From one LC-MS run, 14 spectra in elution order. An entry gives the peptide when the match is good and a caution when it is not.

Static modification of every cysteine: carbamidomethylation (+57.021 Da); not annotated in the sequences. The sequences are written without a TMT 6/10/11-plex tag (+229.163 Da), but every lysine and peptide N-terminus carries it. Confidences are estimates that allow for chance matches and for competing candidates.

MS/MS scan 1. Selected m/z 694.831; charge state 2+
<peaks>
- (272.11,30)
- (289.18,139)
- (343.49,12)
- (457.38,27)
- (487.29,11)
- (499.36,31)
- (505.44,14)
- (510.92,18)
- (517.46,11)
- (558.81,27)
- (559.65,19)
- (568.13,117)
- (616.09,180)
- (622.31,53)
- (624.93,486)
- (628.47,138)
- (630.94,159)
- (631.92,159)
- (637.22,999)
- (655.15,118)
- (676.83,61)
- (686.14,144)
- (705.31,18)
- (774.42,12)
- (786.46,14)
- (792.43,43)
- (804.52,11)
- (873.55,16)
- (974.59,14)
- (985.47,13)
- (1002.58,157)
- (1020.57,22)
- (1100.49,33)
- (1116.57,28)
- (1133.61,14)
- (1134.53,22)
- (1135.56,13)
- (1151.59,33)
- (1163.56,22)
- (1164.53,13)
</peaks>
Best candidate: LRSSMS[Phospho]ENR
ID confidence: 35%
Could also be: LRS[Phospho]SMSENR, probability 35%; LRSS[Phospho]MSENR, probability 30%
Annotation (top candidate):
<peaks>
- (272.11,30) "y_2-NH3"
- (289.18,139) "y_2"
- (343.49,12) "unassigned"
- (457.38,27) "unassigned"
- (487.29,11) "y_4-H3PO4"
- (499.36,31) "b_2"
- (505.44,14) "unassigned"
- (510.92,18) "unassigned"
- (517.46,11) "unassigned"
- (558.81,27) "b_8-H3PO4++"
- (559.65,19) "unassigned"
- (568.13,117) "y_4-NH3"
- (616.09,180) "unassigned"
- (622.31,53) "unassigned"
- (624.93,486) "unassigned"
- (628.47,138) "unassigned"
- (630.94,159) "unassigned"
- (631.92,159) "unassigned"
- (637.22,999) "unassigned"
- (655.15,118) "unassigned"
- (676.83,61) "unassigned"
- (686.14,144) "prec-H2O++"
- (705.31,18) "y_6-H3PO4"
- (774.42,12) "unassigned"
- (786.46,14) "unassigned"
- (792.43,43) "y_7-H3PO4"
- (804.52,11) "unassigned"
- (873.55,16) "b_6-H3PO4"
- (974.59,14) "unassigned"
- (985.47,13) "unassigned"
- (1002.58,157) "b_7-H3PO4"
- (1020.57,22) "unassigned"
- (1100.49,33) "b_7"
- (1116.57,28) "b_8-H3PO4"
- (1133.61,14) "unassigned"
- (1134.53,22) "unassigned"
- (1135.56,13) "unassigned"
- (1151.59,33) "unassigned"
- (1163.56,22) "unassigned"
- (1164.53,13) "unassigned"
</peaks>

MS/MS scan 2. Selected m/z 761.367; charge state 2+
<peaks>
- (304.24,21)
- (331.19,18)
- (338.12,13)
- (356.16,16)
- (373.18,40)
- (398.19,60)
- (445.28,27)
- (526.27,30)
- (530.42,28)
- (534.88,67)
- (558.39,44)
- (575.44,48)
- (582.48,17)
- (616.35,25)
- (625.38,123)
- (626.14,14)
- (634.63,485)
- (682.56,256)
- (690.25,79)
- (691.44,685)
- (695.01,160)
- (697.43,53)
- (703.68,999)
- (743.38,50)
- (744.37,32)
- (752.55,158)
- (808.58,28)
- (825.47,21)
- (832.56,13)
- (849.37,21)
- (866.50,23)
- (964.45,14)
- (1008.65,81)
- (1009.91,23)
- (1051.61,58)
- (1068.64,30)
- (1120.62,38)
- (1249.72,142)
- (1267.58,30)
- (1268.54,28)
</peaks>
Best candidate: TNLSYSRS[Phospho]ER
ID confidence: 95%
Could also be: TNLSYS[Phospho]RSER, probability 5%
Annotation (top candidate):
<peaks>
- (304.24,21) "y_2"
- (331.19,18) "b_1"
- (338.12,13) "unassigned"
- (356.16,16) "unassigned"
- (373.18,40) "y_3-H3PO4"
- (398.19,60) "unassigned"
- (445.28,27) "b_2"
- (526.27,30) "unassigned"
- (530.42,28) "a_3"
- (534.88,67) "unassigned"
- (558.39,44) "b_3"
- (575.44,48) "unassigned"
- (582.48,17) "unassigned"
- (616.35,25) "y_5-H3PO4"
- (625.38,123) "b_9-H3PO4++"
- (626.14,14) "unassigned"
- (634.63,485) "unassigned"
- (682.56,256) "unassigned"
- (690.25,79) "unassigned"
- (691.44,685) "unassigned"
- (695.01,160) "unassigned"
- (697.43,53) "y_5-NH3"
- (703.68,999) "unassigned"
- (743.38,50) "unassigned"
- (744.37,32) "unassigned"
- (752.55,158) "prec-H2O++"
- (808.58,28) "b_5"
- (825.47,21) "unassigned"
- (832.56,13) "unassigned"
- (849.37,21) "unassigned"
- (866.50,23) "y_7-H3PO4"
- (964.45,14) "y_7"
- (1008.65,81) "unassigned"
- (1009.91,23) "unassigned"
- (1051.61,58) "b_7"
- (1068.64,30) "unassigned"
- (1120.62,38) "b_8-H3PO4"
- (1249.72,142) "b_9-H3PO4"
- (1267.58,30) "unassigned"
- (1268.54,28) "unassigned"
</peaks>

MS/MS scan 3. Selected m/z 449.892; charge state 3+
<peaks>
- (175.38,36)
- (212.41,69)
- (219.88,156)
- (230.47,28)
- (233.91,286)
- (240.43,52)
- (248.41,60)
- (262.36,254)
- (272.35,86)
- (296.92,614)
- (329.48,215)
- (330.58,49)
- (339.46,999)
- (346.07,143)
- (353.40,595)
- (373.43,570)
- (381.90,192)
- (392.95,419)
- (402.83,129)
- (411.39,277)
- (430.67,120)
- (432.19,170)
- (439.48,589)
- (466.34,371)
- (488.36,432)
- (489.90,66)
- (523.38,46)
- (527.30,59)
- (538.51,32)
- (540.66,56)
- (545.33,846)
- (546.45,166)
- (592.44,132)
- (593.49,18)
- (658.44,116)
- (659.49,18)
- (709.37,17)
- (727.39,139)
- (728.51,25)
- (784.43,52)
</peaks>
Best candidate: VHGS[Phospho]LGDTPR
ID confidence: 99%
Annotation:
<peaks>
- (175.38,36) "y_1"
- (212.41,69) "unassigned"
- (219.88,156) "unassigned"
- (230.47,28) "unassigned"
- (233.91,286) "b_2++"
- (240.43,52) "unassigned"
- (248.41,60) "unassigned"
- (262.36,254) "b_3++"
- (272.35,86) "y_2"
- (296.92,614) "b_4-H3PO4++"
- (329.48,215) "b_1"
- (330.58,49) "unassigned"
- (339.46,999) "unassigned"
- (346.07,143) "b_4++"
- (353.40,595) "b_5-H3PO4++"
- (373.43,570) "y_3"
- (381.90,192) "b_6-H3PO4++"
- (392.95,419) "y_8-H3PO4++"
- (402.83,129) "unassigned"
- (411.39,277) "unassigned"
- (430.67,120) "b_6++"
- (432.19,170) "unassigned"
- (439.48,589) "b_7-H3PO4++"
- (466.34,371) "b_2"
- (488.36,432) "y_4"
- (489.90,66) "b_8-H3PO4++"
- (523.38,46) "b_3"
- (527.30,59) "y_5-H2O"
- (538.51,32) "b_9-H3PO4++"
- (540.66,56) "unassigned"
- (545.33,846) "y_5"
- (546.45,166) "y_5 13C"
- (592.44,132) "b_4-H3PO4"
- (593.49,18) "b_4-H3PO4 13C"
- (658.44,116) "y_6"
- (659.49,18) "y_6 13C"
- (709.37,17) "unassigned"
- (727.39,139) "y_7-H3PO4"
- (728.51,25) "y_7-H3PO4 13C"
- (784.43,52) "y_8-H3PO4"
</peaks>

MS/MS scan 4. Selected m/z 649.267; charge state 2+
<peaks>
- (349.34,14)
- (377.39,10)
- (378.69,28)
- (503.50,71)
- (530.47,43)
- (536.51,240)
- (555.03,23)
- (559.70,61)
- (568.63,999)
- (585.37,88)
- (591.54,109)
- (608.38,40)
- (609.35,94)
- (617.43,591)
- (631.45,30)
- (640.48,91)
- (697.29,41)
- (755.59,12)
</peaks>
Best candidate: FGS[Phospho]GM[Oxidation]NM[Oxidation]GR
ID confidence: 90%
Annotation:
<peaks>
- (349.34,14) "a_1"
- (377.39,10) "b_1"
- (378.69,28) "unassigned"
- (503.50,71) "b_3-H3PO4"
- (530.47,43) "unassigned"
- (536.51,240) "unassigned"
- (555.03,23) "unassigned"
- (559.70,61) "unassigned"
- (568.63,999) "unassigned"
- (585.37,88) "unassigned"
- (591.54,109) "unassigned"
- (608.38,40) "unassigned"
- (609.35,94) "unassigned"
- (617.43,591) "unassigned"
- (631.45,30) "unassigned"
- (640.48,91) "unassigned"
- (697.29,41) "y_6"
- (755.59,12) "unassigned"
</peaks>

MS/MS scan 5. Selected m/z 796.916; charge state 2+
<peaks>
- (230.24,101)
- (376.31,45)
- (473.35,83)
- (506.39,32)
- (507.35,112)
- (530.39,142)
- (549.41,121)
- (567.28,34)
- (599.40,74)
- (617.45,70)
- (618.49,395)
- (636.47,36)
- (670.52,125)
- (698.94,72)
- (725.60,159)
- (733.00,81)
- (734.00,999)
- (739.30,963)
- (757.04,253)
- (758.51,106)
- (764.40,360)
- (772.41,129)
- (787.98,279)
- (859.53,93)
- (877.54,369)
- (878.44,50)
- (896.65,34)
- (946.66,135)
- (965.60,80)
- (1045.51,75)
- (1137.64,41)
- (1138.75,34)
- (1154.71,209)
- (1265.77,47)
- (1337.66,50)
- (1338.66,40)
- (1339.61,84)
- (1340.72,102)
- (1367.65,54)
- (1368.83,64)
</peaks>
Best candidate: YRS[Phospho]PYSGPK
ID confidence: 85%
Could also be: YRSPYS[Phospho]GPK, probability 10%
Annotation (top candidate):
<peaks>
- (230.24,101) "unassigned"
- (376.31,45) "y_1"
- (473.35,83) "y_2"
- (506.39,32) "unassigned"
- (507.35,112) "unassigned"
- (530.39,142) "y_3"
- (549.41,121) "b_2"
- (567.28,34) "unassigned"
- (599.40,74) "y_4-H2O"
- (617.45,70) "y_4"
- (618.49,395) "b_3-H3PO4"
- (636.47,36) "unassigned"
- (670.52,125) "unassigned"
- (698.94,72) "unassigned"
- (725.60,159) "unassigned"
- (733.00,81) "unassigned"
- (734.00,999) "unassigned"
- (739.30,963) "unassigned"
- (757.04,253) "unassigned"
- (758.51,106) "unassigned"
- (764.40,360) "unassigned"
- (772.41,129) "unassigned"
- (787.98,279) "prec-H2O++"
- (859.53,93) "y_6-H2O"
- (877.54,369) "y_6"
- (878.44,50) "unassigned"
- (896.65,34) "unassigned"
- (946.66,135) "y_7-H3PO4"
- (965.60,80) "b_6-H3PO4"
- (1045.51,75) "b_6-H2O"
- (1137.64,41) "unassigned"
- (1138.75,34) "unassigned"
- (1154.71,209) "unassigned"
- (1265.77,47) "unassigned"
- (1337.66,50) "unassigned"
- (1338.66,40) "unassigned"
- (1339.61,84) "unassigned"
- (1340.72,102) "unassigned"
- (1367.65,54) "unassigned"
- (1368.83,64) "unassigned"
</peaks>

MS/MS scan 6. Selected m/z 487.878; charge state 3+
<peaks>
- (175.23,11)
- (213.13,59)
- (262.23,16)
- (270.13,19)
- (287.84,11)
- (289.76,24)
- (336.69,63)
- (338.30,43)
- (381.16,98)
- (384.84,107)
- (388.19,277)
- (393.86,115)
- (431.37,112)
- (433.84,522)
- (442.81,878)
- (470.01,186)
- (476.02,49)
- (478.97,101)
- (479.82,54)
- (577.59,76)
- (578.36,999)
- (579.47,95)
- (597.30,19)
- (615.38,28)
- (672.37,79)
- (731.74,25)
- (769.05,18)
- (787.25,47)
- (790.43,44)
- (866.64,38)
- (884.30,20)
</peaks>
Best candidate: GSGFPDGEGS[Phospho]SR
ID confidence: 80%
Could also be: GSGFPDGEGSS[Phospho]R, probability 15%
Annotation (top candidate):
<peaks>
- (175.23,11) "y_1"
- (213.13,59) "unassigned"
- (262.23,16) "y_2"
- (270.13,19) "unassigned"
- (287.84,11) "unassigned"
- (289.76,24) "unassigned"
- (336.69,63) "y_6++"
- (338.30,43) "b_5++"
- (381.16,98) "unassigned"
- (384.84,107) "unassigned"
- (388.19,277) "y_4-H3PO4"
- (393.86,115) "y_8-H3PO4++"
- (431.37,112) "b_3"
- (433.84,522) "y_8-H2O++"
- (442.81,878) "y_8++"
- (470.01,186) "unassigned"
- (476.02,49) "unassigned"
- (478.97,101) "unassigned"
- (479.82,54) "unassigned"
- (577.59,76) "unassigned"
- (578.36,999) "b_4"
- (579.47,95) "b_4 13C"
- (597.30,19) "unassigned"
- (615.38,28) "y_5"
- (672.37,79) "y_6"
- (731.74,25) "unassigned"
- (769.05,18) "unassigned"
- (787.25,47) "y_7"
- (790.43,44) "b_6"
- (866.64,38) "unassigned"
- (884.30,20) "y_8"
</peaks>

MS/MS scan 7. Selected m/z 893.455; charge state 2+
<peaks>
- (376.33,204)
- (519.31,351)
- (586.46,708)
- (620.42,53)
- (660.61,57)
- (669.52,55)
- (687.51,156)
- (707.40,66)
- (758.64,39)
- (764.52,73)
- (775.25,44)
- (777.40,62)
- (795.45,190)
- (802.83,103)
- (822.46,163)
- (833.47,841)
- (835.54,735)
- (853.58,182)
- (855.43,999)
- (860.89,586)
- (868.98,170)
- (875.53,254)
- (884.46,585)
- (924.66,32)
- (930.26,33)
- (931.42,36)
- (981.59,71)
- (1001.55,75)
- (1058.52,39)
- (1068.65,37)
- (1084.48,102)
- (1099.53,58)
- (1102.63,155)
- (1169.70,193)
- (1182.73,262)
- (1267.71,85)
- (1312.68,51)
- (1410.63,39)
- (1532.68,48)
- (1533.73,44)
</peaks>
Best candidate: SSDTSGS[Phospho]PATPLK
ID confidence: 99%
Annotation:
<peaks>
- (376.33,204) "y_1 or a_2"
- (519.31,351) "b_3"
- (586.46,708) "y_3"
- (620.42,53) "b_4"
- (660.61,57) "unassigned"
- (669.52,55) "y_4-H2O"
- (687.51,156) "y_4"
- (707.40,66) "b_5"
- (758.64,39) "y_5"
- (764.52,73) "b_6"
- (775.25,44) "unassigned"
- (777.40,62) "unassigned"
- (795.45,190) "unassigned"
- (802.83,103) "unassigned"
- (822.46,163) "unassigned"
- (833.47,841) "b_7-H3PO4"
- (835.54,735) "unassigned"
- (853.58,182) "unassigned"
- (855.43,999) "y_6"
- (860.89,586) "unassigned"
- (868.98,170) "unassigned"
- (875.53,254) "unassigned"
- (884.46,585) "prec-H2O++"
- (924.66,32) "y_7-H3PO4"
- (930.26,33) "unassigned"
- (931.42,36) "b_7"
- (981.59,71) "y_8-H3PO4"
- (1001.55,75) "b_9-H3PO4"
- (1058.52,39) "unassigned"
- (1068.65,37) "y_9-H3PO4"
- (1084.48,102) "unassigned"
- (1099.53,58) "b_9"
- (1102.63,155) "b_10-H3PO4"
- (1169.70,193) "y_10-H3PO4"
- (1182.73,262) "unassigned"
- (1267.71,85) "y_10"
- (1312.68,51) "b_12-H3PO4"
- (1410.63,39) "b_12"
- (1532.68,48) "unassigned"
- (1533.73,44) "unassigned"
</peaks>

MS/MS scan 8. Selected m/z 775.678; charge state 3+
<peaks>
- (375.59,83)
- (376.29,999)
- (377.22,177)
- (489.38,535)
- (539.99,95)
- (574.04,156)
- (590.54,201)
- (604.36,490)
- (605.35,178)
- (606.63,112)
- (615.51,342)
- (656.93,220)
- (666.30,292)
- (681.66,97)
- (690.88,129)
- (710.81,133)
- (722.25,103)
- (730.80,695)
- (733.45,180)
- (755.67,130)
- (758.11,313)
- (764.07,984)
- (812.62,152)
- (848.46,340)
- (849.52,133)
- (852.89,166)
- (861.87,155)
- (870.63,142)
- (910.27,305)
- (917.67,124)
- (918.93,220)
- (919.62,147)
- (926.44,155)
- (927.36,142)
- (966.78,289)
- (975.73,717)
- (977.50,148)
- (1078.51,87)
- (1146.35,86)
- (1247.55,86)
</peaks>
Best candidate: GSTES[Phospho]CNTTTEDEDLK
ID confidence: 40%
Could also be: GS[Phospho]TESCNTTTEDEDLK, probability 40%; GST[Phospho]ESCNTTTEDEDLK, probability 15%
Annotation (top candidate):
<peaks>
- (375.59,83) "unassigned"
- (376.29,999) "y_1"
- (377.22,177) "y_1 13C"
- (489.38,535) "y_2"
- (539.99,95) "y_7++"
- (574.04,156) "b_8++"
- (590.54,201) "y_8++"
- (604.36,490) "y_3 or b_4"
- (605.35,178) "unassigned"
- (606.63,112) "unassigned"
- (615.51,342) "b_9-H2O++"
- (656.93,220) "unassigned"
- (666.30,292) "unassigned"
- (681.66,97) "unassigned"
- (690.88,129) "unassigned"
- (710.81,133) "unassigned"
- (722.25,103) "unassigned"
- (730.80,695) "unassigned"
- (733.45,180) "y_4"
- (755.67,130) "unassigned"
- (758.11,313) "unassigned"
- (764.07,984) "unassigned"
- (812.62,152) "b_13-H3PO4++ or y_12-H3PO4++"
- (848.46,340) "y_5"
- (849.52,133) "y_5 13C"
- (852.89,166) "unassigned"
- (861.87,155) "unassigned"
- (870.63,142) "unassigned"
- (910.27,305) "unassigned"
- (917.67,124) "unassigned"
- (918.93,220) "b_14++"
- (919.62,147) "unassigned"
- (926.44,155) "unassigned"
- (927.36,142) "unassigned"
- (966.78,289) "unassigned"
- (975.73,717) "b_15++"
- (977.50,148) "y_6"
- (1078.51,87) "y_7"
- (1146.35,86) "b_8"
- (1247.55,86) "b_9"
</peaks>

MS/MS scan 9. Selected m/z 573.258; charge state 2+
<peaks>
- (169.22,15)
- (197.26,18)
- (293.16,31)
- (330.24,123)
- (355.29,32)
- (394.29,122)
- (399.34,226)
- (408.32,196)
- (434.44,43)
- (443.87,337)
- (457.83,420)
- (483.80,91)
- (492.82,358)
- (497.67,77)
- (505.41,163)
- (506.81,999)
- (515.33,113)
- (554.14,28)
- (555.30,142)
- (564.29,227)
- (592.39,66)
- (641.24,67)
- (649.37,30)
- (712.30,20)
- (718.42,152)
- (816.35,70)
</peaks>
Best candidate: GFASGS[Phospho]PVD
ID confidence: 99%
Annotation:
<peaks>
- (169.22,15) "unassigned"
- (197.26,18) "unassigned"
- (293.16,31) "unassigned"
- (330.24,123) "y_3"
- (355.29,32) "unassigned"
- (394.29,122) "unassigned"
- (399.34,226) "y_4-H3PO4"
- (408.32,196) "unassigned"
- (434.44,43) "b_2"
- (443.87,337) "unassigned"
- (457.83,420) "unassigned"
- (483.80,91) "unassigned"
- (492.82,358) "unassigned"
- (497.67,77) "unassigned"
- (505.41,163) "b_3"
- (506.81,999) "unassigned"
- (515.33,113) "unassigned"
- (554.14,28) "y_5"
- (555.30,142) "unassigned"
- (564.29,227) "prec-H2O++"
- (592.39,66) "b_4"
- (641.24,67) "y_6"
- (649.37,30) "b_5"
- (712.30,20) "y_7"
- (718.42,152) "b_6-H3PO4"
- (816.35,70) "b_6"
</peaks>

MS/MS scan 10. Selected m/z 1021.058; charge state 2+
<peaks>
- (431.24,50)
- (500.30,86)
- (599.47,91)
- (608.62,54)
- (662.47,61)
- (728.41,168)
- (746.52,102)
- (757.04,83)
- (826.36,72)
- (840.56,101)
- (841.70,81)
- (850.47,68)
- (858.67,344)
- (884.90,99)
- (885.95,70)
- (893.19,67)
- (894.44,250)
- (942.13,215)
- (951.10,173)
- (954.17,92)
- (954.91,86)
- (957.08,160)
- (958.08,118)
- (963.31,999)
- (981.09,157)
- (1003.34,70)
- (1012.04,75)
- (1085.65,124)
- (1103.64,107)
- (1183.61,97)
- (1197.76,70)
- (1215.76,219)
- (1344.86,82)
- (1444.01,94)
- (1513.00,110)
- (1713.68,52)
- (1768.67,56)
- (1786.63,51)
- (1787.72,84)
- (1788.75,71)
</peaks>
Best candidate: SNS[Phospho]VEKPVSSILSR
ID confidence: 95%
Annotation:
<peaks>
- (431.24,50) "b_2"
- (500.30,86) "b_3-H3PO4"
- (599.47,91) "b_4-H3PO4"
- (608.62,54) "y_9++"
- (662.47,61) "y_6"
- (728.41,168) "b_5-H3PO4"
- (746.52,102) "unassigned"
- (757.04,83) "y_12-H3PO4++"
- (826.36,72) "b_5"
- (840.56,101) "y_8-H2O"
- (841.70,81) "unassigned"
- (850.47,68) "unassigned"
- (858.67,344) "y_8"
- (884.90,99) "unassigned"
- (885.95,70) "unassigned"
- (893.19,67) "unassigned"
- (894.44,250) "unassigned"
- (942.13,215) "unassigned"
- (951.10,173) "unassigned"
- (954.17,92) "unassigned"
- (954.91,86) "unassigned"
- (957.08,160) "unassigned"
- (958.08,118) "unassigned"
- (963.31,999) "unassigned"
- (981.09,157) "unassigned"
- (1003.34,70) "unassigned"
- (1012.04,75) "prec-H2O++"
- (1085.65,124) "b_6-H3PO4"
- (1103.64,107) "unassigned"
- (1183.61,97) "b_6"
- (1197.76,70) "y_9-H2O"
- (1215.76,219) "y_9"
- (1344.86,82) "y_10"
- (1444.01,94) "y_11"
- (1513.00,110) "y_12-H3PO4"
- (1713.68,52) "unassigned"
- (1768.67,56) "unassigned"
- (1786.63,51) "unassigned"
- (1787.72,84) "unassigned"
- (1788.75,71) "unassigned"
</peaks>

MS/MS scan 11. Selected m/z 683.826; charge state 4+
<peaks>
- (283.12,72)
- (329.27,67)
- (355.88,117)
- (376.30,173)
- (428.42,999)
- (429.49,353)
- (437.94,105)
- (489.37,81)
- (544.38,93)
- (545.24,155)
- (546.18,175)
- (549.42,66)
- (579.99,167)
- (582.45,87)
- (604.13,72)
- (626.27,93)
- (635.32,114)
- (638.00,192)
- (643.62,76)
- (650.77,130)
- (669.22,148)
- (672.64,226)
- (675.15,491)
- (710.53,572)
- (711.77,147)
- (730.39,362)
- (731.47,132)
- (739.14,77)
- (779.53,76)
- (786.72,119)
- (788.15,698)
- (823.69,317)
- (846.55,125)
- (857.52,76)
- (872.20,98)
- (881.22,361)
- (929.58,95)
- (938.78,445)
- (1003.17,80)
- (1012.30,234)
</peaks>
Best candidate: VVPGQFDDADSS[Phospho]DSENRDLK
ID confidence: 45%
Could also be: VVPGQFDDADSSDS[Phospho]ENRDLK, probability 30%; VVPGQFDDADS[Phospho]SDSENRDLK, probability 25%
Annotation (top candidate):
<peaks>
- (283.12,72) "unassigned"
- (329.27,67) "b_1"
- (355.88,117) "b_5++"
- (376.30,173) "y_1"
- (428.42,999) "b_2"
- (429.49,353) "b_2 13C"
- (437.94,105) "y_5++"
- (489.37,81) "y_2"
- (544.38,93) "unassigned"
- (545.24,155) "unassigned"
- (546.18,175) "y_7++"
- (549.42,66) "y_12+++"
- (579.99,167) "b_9++"
- (582.45,87) "b_4"
- (604.13,72) "unassigned"
- (626.27,93) "y_14+++"
- (635.32,114) "unassigned"
- (638.00,192) "unassigned"
- (643.62,76) "unassigned"
- (650.77,130) "unassigned"
- (669.22,148) "unassigned"
- (672.64,226) "unassigned"
- (675.15,491) "y_15+++"
- (710.53,572) "b_5"
- (711.77,147) "unassigned"
- (730.39,362) "y_10++"
- (731.47,132) "unassigned"
- (739.14,77) "y_11-H3PO4++"
- (779.53,76) "unassigned"
- (786.72,119) "unassigned"
- (788.15,698) "y_11++"
- (823.69,317) "y_12++"
- (846.55,125) "unassigned"
- (857.52,76) "unassigned"
- (872.20,98) "unassigned"
- (881.22,361) "y_13++ or b_15-H3PO4++"
- (929.58,95) "unassigned"
- (938.78,445) "y_14++"
- (1003.17,80) "y_15-H2O++"
- (1012.30,234) "y_15++"
</peaks>

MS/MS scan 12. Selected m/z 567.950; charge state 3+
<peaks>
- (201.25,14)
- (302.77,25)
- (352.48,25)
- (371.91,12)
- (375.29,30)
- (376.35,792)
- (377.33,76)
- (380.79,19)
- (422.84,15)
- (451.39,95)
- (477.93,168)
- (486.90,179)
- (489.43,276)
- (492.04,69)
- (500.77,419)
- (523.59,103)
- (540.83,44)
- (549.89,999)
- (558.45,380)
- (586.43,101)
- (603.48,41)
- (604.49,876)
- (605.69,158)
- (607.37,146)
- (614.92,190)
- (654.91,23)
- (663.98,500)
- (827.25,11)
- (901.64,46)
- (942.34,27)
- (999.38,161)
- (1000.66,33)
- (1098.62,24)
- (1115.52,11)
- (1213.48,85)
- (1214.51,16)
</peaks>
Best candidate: DS[Phospho]LSDDGVDLK
ID confidence: 85%
Could also be: DSLS[Phospho]DDGVDLK, probability 10%
Annotation (top candidate):
<peaks>
- (201.25,14) "unassigned"
- (302.77,25) "y_3++"
- (352.48,25) "y_4++"
- (371.91,12) "unassigned"
- (375.29,30) "unassigned"
- (376.35,792) "y_1"
- (377.33,76) "y_1 13C"
- (380.79,19) "unassigned"
- (422.84,15) "unassigned"
- (451.39,95) "b_7-H3PO4++"
- (477.93,168) "unassigned"
- (486.90,179) "y_7-H2O++"
- (489.43,276) "y_2"
- (492.04,69) "unassigned"
- (500.77,419) "unassigned"
- (523.59,103) "unassigned"
- (540.83,44) "b_8-H2O++"
- (549.89,999) "b_8++"
- (558.45,380) "b_9-H3PO4++"
- (586.43,101) "y_3-H2O"
- (603.48,41) "unassigned"
- (604.49,876) "y_3"
- (605.69,158) "y_3 13C"
- (607.37,146) "b_9++ or b_3-H2O"
- (614.92,190) "b_10-H3PO4++"
- (654.91,23) "b_10-H2O++"
- (663.98,500) "b_10++"
- (827.25,11) "unassigned"
- (901.64,46) "b_7-H3PO4"
- (942.34,27) "b_6"
- (999.38,161) "b_7"
- (1000.66,33) "b_8-H3PO4"
- (1098.62,24) "b_8"
- (1115.52,11) "b_9-H3PO4"
- (1213.48,85) "b_9"
- (1214.51,16) "b_9 13C"
</peaks>

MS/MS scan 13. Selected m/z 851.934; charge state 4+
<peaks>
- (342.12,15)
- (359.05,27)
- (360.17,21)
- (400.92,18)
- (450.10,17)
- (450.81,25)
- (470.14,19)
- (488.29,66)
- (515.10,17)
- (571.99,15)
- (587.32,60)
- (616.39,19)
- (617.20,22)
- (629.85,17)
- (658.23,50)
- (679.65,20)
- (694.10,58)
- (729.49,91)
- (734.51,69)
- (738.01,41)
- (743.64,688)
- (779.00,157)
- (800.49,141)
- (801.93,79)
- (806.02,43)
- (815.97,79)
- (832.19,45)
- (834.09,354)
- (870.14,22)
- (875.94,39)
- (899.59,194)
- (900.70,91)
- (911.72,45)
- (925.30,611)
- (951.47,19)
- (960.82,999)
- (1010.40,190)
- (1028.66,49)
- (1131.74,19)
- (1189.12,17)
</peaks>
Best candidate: LSDALAVEDDQVAPVPLNVVETSS[Phospho]SVRER
ID confidence: 30%
Could also be: LSDALAVEDDQVAPVPLNVVETS[Phospho]SSVRER, probability 30%; LSDALAVEDDQVAPVPLNVVETSSS[Phospho]VRER, probability 25%; something unlisted, probability 15%
Annotation (top candidate):
<peaks>
- (342.12,15) "unassigned"
- (359.05,27) "unassigned"
- (360.17,21) "unassigned"
- (400.92,18) "unassigned"
- (450.10,17) "unassigned"
- (450.81,25) "unassigned"
- (470.14,19) "unassigned"
- (488.29,66) "unassigned"
- (515.10,17) "unassigned"
- (571.99,15) "unassigned"
- (587.32,60) "unassigned"
- (616.39,19) "unassigned"
- (617.20,22) "y_16+++"
- (629.85,17) "unassigned"
- (658.23,50) "unassigned"
- (679.65,20) "unassigned"
- (694.10,58) "unassigned"
- (729.49,91) "b_5"
- (734.51,69) "unassigned"
- (738.01,41) "unassigned"
- (743.64,688) "b_12++"
- (779.00,157) "unassigned"
- (800.49,141) "b_6"
- (801.93,79) "unassigned"
- (806.02,43) "unassigned"
- (815.97,79) "unassigned"
- (832.19,45) "unassigned"
- (834.09,354) "unassigned"
- (870.14,22) "unassigned"
- (875.94,39) "y_16-H3PO4++"
- (899.59,194) "b_7"
- (900.70,91) "b_7 13C"
- (911.72,45) "y_17-H3PO4++"
- (925.30,611) "y_16++"
- (951.47,19) "unassigned"
- (960.82,999) "y_17++"
- (1010.40,190) "y_18++"
- (1028.66,49) "b_8"
- (1131.74,19) "unassigned"
- (1189.12,17) "unassigned"
</peaks>

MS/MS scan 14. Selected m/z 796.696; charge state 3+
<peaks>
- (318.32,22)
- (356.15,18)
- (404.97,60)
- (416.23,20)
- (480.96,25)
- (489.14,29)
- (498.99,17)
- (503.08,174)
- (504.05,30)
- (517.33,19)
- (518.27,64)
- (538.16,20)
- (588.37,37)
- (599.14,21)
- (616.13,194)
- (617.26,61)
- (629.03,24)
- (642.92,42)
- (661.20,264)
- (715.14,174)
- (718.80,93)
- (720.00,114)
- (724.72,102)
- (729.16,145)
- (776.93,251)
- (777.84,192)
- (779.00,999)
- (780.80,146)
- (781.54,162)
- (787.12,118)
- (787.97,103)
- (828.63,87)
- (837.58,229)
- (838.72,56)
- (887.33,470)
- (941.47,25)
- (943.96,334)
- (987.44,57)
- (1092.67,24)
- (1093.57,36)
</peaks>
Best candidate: TSVATQCDPEEIIVLSDS[Phospho]D
ID confidence: 80%
Could also be: TSVATQCDPEEIIVLS[Phospho]DSD, probability 5%
Annotation (top candidate):
<peaks>
- (318.32,22) "unassigned"
- (356.15,18) "unassigned"
- (404.97,60) "y_4-H3PO4"
- (416.23,20) "y_3"
- (480.96,25) "unassigned"
- (489.14,29) "unassigned"
- (498.99,17) "unassigned"
- (503.08,174) "y_4"
- (504.05,30) "y_4 13C"
- (517.33,19) "b_3"
- (518.27,64) "y_5-H3PO4"
- (538.16,20) "unassigned"
- (588.37,37) "b_4"
- (599.14,21) "unassigned"
- (616.13,194) "y_5"
- (617.26,61) "unassigned"
- (629.03,24) "unassigned"
- (642.92,42) "unassigned"
- (661.20,264) "unassigned"
- (715.14,174) "y_6"
- (718.80,93) "unassigned"
- (720.00,114) "unassigned"
- (724.72,102) "b_11++"
- (729.16,145) "unassigned"
- (776.93,251) "unassigned"
- (777.84,192) "unassigned"
- (779.00,999) "unassigned"
- (780.80,146) "b_12++"
- (781.54,162) "unassigned"
- (787.12,118) "unassigned"
- (787.97,103) "unassigned"
- (828.63,87) "unassigned"
- (837.58,229) "b_13++"
- (838.72,56) "unassigned"
- (887.33,470) "b_14++"
- (941.47,25) "y_8"
- (943.96,334) "b_15++"
- (987.44,57) "unassigned"
- (1092.67,24) "b_8"
- (1093.57,36) "unassigned"
</peaks>

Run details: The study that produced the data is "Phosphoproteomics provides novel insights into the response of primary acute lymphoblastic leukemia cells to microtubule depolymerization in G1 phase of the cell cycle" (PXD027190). organism=Homo sapiens. Protease for the digest: trypsin. The data come from Orbitrap Fusion Lumos. Fragment m/z values are accurate only to about 0.5.